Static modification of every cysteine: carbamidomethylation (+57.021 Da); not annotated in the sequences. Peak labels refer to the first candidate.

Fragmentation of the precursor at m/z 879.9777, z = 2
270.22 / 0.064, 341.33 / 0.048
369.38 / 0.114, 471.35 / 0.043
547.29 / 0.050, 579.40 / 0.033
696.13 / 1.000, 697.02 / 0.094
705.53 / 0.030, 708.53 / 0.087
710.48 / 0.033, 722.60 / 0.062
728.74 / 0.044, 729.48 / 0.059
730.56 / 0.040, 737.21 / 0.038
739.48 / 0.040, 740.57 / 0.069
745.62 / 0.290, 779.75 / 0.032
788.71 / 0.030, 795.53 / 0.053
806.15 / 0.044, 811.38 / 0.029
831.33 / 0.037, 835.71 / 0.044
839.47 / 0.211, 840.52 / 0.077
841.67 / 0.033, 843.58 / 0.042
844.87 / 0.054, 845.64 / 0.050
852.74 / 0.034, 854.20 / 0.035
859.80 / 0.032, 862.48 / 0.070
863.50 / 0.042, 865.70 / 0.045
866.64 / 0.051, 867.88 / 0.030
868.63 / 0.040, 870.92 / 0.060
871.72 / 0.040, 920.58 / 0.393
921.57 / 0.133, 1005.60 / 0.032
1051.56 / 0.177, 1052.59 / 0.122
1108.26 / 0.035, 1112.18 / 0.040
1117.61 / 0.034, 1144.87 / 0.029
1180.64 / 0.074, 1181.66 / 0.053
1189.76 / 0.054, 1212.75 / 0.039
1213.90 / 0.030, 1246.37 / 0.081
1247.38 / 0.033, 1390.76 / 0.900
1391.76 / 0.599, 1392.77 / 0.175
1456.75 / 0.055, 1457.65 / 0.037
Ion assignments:
547.29 y5
710.48 y6 +Y
920.58 y8 +PL
1051.56 y9 +M
1180.64 y10 +E
1390.76 y12 +PL
696.13 y12²⁺
745.62 y13²⁺ +V
270.22 b3 +AVV
369.38 b4 +V
579.40 b6 +PL
708.53 b7 +E
839.47 b8 +M
1212.75 b11 +PLY
341.33 a4
840.52 b8 isotope
921.57 y8 isotope
1052.59 y9 isotope
1181.66 y10 isotope
1213.90 b11 isotope
1391.76 y12 isotope
Peptide: AVVVPLEMPLYSADVR
Reliability: firm, 99%
Next best: none close
PTMs: none | Elemental formula: C80H131N19O23S | Theoretical neutral mass: 1757.9386 Da | Precursor mass error: +1.3 ppm | Share of listed intensity explained: 69% | Backbone bonds with an ion: 7 of 15 | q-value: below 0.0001 | Order not fixed by the main ion series: A1-V3, P5-L6, P9-L10, S12-R16

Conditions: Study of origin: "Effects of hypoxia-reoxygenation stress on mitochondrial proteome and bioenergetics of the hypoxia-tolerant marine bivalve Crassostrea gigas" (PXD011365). Taxonomy: Magallana gigas. Conditions of this sample: material: gill mitochondria; extract: phosphoprotein-enriched mitochondrial proteins. The protease used was trypsin. Fragment ions were generated by CID. Fragments were measured at unit resolution, so match them within 0.5 m/z.